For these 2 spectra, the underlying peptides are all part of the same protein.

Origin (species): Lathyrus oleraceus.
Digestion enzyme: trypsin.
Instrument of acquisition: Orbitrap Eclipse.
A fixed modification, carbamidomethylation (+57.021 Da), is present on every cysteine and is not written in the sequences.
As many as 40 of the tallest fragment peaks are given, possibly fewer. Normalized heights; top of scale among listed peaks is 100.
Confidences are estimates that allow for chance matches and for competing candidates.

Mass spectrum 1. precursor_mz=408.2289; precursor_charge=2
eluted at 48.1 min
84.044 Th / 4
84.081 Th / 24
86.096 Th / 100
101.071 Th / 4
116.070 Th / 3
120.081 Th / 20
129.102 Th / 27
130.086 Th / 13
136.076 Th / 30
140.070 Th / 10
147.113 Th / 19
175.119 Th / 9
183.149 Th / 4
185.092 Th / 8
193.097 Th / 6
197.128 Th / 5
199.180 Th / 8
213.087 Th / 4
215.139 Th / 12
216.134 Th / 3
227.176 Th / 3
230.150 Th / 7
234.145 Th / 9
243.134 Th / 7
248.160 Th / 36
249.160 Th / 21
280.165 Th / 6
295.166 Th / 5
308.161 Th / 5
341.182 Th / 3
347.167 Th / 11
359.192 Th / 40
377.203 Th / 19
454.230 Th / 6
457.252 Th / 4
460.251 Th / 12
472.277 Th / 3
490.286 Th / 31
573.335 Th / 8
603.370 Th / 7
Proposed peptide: [Gln->pyro-Glu]-QTLLETK, 0.99
Annotation:
- 84.044: a1
- 84.081: imm(K-17)
- 86.096: imm(L/I)
- 101.071: imm(Q)
- 129.102: y1-18
- 130.086: y1-17
- 147.113: y1
- 185.092: a2
- 197.128: TL-18 internal
- 199.180: LL-28 internal
- 213.087: b2
- 215.139: TL internal
- 227.176: LL internal
- 230.150: y2-18
- 243.134: LE internal
- 248.160: y2
- 308.161: b3-18
- 359.192: y3-18
- 377.203: y3
- 472.277: y4-18
- 490.286: y4
- 603.370: y5

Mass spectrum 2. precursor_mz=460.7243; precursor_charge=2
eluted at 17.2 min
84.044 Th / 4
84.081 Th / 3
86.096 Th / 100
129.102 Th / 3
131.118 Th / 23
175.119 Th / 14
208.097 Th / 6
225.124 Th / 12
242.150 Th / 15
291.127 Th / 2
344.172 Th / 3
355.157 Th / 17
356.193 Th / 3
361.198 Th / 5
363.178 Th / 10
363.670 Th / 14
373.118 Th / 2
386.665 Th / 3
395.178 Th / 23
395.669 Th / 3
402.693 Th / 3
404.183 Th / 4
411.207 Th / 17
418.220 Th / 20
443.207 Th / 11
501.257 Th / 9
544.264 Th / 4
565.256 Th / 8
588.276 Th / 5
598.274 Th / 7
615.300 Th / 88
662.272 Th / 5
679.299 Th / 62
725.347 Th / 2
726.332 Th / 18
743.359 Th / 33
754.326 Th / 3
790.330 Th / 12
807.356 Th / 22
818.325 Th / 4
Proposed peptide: IQNM[Oxidation]GWR, 0.99
Annotation:
- 84.044: imm(Q-17)
- 86.096: imm(L/I)
- 175.119: y1
- 225.124: b2-17
- 242.150: b2
- 344.172: y2-17
- 356.193: b3
- 361.198: y2
- 395.669: y6-17^2
- 404.183: y6^2
- 418.220: y3
- 501.257: y4-64
- 565.256: y4
- 615.300: y5-64
- 662.272: y5-17
- 679.299: y5
- 743.359: y6-64
- 790.330: y6-17
- 807.356: y6

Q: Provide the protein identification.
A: Photosynthesis system II assembly factor Ycf48/Hcf136-like domain-containing protein (KIW84_074030, A0A9D4ZY36, Pisum sativum).

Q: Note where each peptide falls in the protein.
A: QTLLETK (109-115), IQNMGWR (282-288).

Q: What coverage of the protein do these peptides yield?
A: 14 of 394 residues covered (4%).